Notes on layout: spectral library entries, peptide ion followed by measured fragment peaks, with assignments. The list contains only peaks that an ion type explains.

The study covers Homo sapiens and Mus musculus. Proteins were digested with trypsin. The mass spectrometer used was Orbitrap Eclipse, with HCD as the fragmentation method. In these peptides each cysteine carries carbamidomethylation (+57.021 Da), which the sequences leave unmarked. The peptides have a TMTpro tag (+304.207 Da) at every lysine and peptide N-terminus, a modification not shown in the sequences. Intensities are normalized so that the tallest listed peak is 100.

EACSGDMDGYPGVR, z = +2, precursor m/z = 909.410
136.076 2 imm Y
155.081 7 int PG
158.092 3 y(1)-NH3
175.119 14 y(1)
254.150 8 int PGV
257.161 3 y(2)-NH3
260.088 1 int SGD
274.188 1 y(2)
305.215 3 whole tag
314.183 3 y(3)-NH3
318.145 1 int GYP
406.262 5 a(1)
411.235 32 y(4)-NH3
420.119 1 int CSGD
428.262 13 y(4)
434.257 11 b(1)
505.295 4 b(2)
574.300 2 y(5)-NH3
591.325 3 y(5)
631.324 1 y(6)-NH3
637.330 2 a(3)
648.347 100 y(6)
665.326 2 b(3)
745.363 5 y(7)-H2O
746.347 3 y(7)-NH3
752.355 2 b(4)
763.373 10 y(7)
809.377 1 b(5)
894.413 21 y(8)
924.404 8 b(6)
1055.444 2 b(7)
1066.461 1 y(10)
1153.494 2 y(11)
1170.470 3 b(8)
1227.492 2 b(9)
1313.525 2 y(12)
1384.559 4 y(13)
Match probability: 0.99

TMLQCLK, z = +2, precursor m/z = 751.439
242.150 4 int LQ
289.096 6 int QC
305.215 72 whole tag
373.190 4 int MLQ
378.267 18 a(1)
402.181 11 int LQC
406.262 97 b(1)
451.320 100 y(1)
509.308 22 a(2)
519.292 14 b(2)-H2O
533.221 6 int MLQC
537.303 83 b(2)
564.404 39 y(2)
622.392 25 a(3)
632.377 6 b(3)-H2O
650.387 56 b(3)
724.435 46 y(3)
742.435 4 parent-H2O^2
778.445 64 b(4)
834.480 6 y(4)-H2O
835.465 14 y(4)-NH3
852.493 19 y(4)
910.480 18 a(5)
938.475 41 b(5)
965.577 16 y(5)
1023.564 8 a(6)
1051.560 14 b(6)
1096.618 12 y(6)
Match probability: 0.99